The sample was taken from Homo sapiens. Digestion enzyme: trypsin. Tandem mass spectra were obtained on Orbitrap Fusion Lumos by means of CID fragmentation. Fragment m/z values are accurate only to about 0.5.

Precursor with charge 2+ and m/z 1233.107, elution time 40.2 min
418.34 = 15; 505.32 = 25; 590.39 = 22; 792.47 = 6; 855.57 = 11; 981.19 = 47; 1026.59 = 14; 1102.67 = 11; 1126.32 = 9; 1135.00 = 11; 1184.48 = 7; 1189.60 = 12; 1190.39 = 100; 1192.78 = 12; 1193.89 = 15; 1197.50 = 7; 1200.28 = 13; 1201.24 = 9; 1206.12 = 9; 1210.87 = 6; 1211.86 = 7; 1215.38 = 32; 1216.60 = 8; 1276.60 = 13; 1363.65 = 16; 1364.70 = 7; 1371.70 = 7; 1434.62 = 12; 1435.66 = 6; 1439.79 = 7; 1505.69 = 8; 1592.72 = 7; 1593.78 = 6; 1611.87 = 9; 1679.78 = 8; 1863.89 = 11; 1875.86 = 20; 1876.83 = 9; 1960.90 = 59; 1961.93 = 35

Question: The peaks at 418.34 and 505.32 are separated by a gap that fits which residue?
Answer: The gap is 86.98, which matches serine (S), residue mass 87.03.

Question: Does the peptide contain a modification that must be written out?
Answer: Yep: a TMTpro tag on the N-terminus.

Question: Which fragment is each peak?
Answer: 418.34 b(1) | 505.32 b(2) | 590.39 y(5) | 792.47 y(7) | 855.57 b(6)-18 | 981.19 y(19)^2 | 1026.59 y(9) | 1102.67 b(9) | 1189.60 y(10) | 1276.60 y(11) | 1363.65 y(12) | 1364.70 y(12) iso1 | 1434.62 y(13) | 1435.66 y(13) iso1 | 1439.79 b(12) | 1505.69 y(14) | 1592.72 y(15) | 1593.78 y(15) iso1 | 1679.78 y(16) | 1863.89 y(18) | 1875.86 b(16) | 1876.83 b(16) iso1 | 1960.90 y(19) | 1961.93 y(19) iso1

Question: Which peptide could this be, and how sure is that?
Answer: [TMTpro]-LSPPSSSAASSYSFSDLNSTR
Confidence: almost certain

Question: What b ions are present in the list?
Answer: b1, b2, b9, b12 and b16.

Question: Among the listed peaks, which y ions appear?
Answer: y5, y7, y9, y10, y11, y12, y13, y14, y15, y16, y18 and y19.